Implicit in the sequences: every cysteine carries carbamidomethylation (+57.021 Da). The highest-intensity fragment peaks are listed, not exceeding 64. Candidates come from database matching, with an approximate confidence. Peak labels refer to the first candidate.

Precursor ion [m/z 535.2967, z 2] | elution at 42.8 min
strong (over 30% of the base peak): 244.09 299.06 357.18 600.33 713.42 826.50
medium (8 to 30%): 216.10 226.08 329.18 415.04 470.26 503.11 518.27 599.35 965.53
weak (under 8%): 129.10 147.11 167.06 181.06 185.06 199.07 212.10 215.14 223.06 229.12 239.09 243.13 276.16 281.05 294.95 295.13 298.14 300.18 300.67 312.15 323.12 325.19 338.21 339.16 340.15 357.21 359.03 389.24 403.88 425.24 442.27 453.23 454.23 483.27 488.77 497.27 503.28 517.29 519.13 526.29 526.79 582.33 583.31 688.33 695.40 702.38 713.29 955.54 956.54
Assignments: y1 +K = 147.11 | y2 +E = 276.16 | y3 +L = 389.24 | y4 +N = 503.28 | y5 +P = 600.33 | y5++ = 300.67 | y6 +L = 713.42 | y6++ = 357.21 | y7 +L = 826.50 | y8 +E = 955.54 | b2 +NE = 244.09 | b3 +L = 357.18 | b4 +L = 470.26 | y1-H2O = 129.10 | y5-H2O = 582.33 | y5-NH3 = 583.31 | y6-H2O = 695.40 | b2-H2O = 226.08 | b3-H2O = 339.16 | b3-NH3 = 340.15 | b4-NH3 = 453.23 | a2 = 216.10 | a3 = 329.18 | a4 = 442.27 | prec-H2O++ = 526.29 | prec-NH3++ = 526.79 | int. PN = 212.10 | int. EL-CO = 215.14 | int. EL = 243.13 | int. LPN = 325.19 | int. PNLE = 454.23 | y8 M+1 = 956.54
Putative IDs:
1) NELLPNLEK (prob. 0.80)
2) NELIPNLEK (prob. 0.15)
Mass alone cannot separate the I and L versions.

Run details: Derived from Homo sapiens. Proteolysis: trypsin. Method used for fragmentation: HCD.